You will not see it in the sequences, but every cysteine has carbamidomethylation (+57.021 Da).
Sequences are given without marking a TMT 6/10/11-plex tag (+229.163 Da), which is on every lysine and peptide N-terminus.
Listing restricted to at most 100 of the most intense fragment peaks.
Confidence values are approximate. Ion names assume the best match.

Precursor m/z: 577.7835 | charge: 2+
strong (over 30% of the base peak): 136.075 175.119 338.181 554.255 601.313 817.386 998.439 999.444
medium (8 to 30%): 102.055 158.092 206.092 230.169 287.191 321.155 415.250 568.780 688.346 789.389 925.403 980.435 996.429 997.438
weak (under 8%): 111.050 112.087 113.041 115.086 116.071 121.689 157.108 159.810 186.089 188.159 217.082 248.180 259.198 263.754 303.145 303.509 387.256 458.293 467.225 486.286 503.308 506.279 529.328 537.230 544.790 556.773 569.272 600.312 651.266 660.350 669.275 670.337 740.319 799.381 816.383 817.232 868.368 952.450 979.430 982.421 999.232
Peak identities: [(175.119, "y1"), (338.181, "y2"), (467.225, "y3"), (554.255, "y4"), (740.319, "y6"), (287.191, "b1"), (415.250, "b2"), (486.286, "b3"), (601.313, "b4"), (688.346, "b5"), (817.386, "b6"), (157.108, "y1-H2O"), (158.092, "y1-NH3"), (321.155, "y2-NH3"), (537.230, "y4-NH3"), (651.266, "y5-H2O"), (670.337, "b5-H2O"), (799.381, "b6-H2O"), (259.198, "a1"), (387.256, "a2"), (458.293, "a3"), (660.350, "a5"), (789.389, "a6"), (568.780, "precursor-H2O++"), (569.272, "precursor-NH3++"), (217.082, "int SE"), (102.055, "imm E"), (112.087, "imm R-NH3"), (136.075, "imm Y"), (230.169, "intact tag")]
Candidate sequences:
1. GQADSEYR (99%)
Molecular formula: C45[13C]4H76N13[15N]O18
Monoisotopic mass: 1153.5567 Da
Mass error: -3.6 ppm
Explained intensity: 73%
Protein match: DUF1013 domain-containing protein (D0Y83_02775, A0A222ERF3)
Residues: 70-77
Species: Qipengyuania flava
Measured neutral mass: 1153.552 Da
Residues whose order the peaks leave open: none

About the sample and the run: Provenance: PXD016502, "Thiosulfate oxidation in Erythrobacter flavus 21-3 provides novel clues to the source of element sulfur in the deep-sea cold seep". Taxon: Qipengyuania flava. Cells lysed in 8 M urea with sonication, reduced, alkylated and digested with trypsin; TMT labelled; high-pH reversed-phase fractionation into 18 fractions; nanoLC-MS/MS on a Q Exactive Plus with an EASY-nLC 1000. Sample conditions: strain: 21-3; genome: CP032228; material: cells; genotype: wild type; medium: 2216E marine broth in artificial seawater. Digest: trypsin. Measured on Q Exactive Plus (HCD).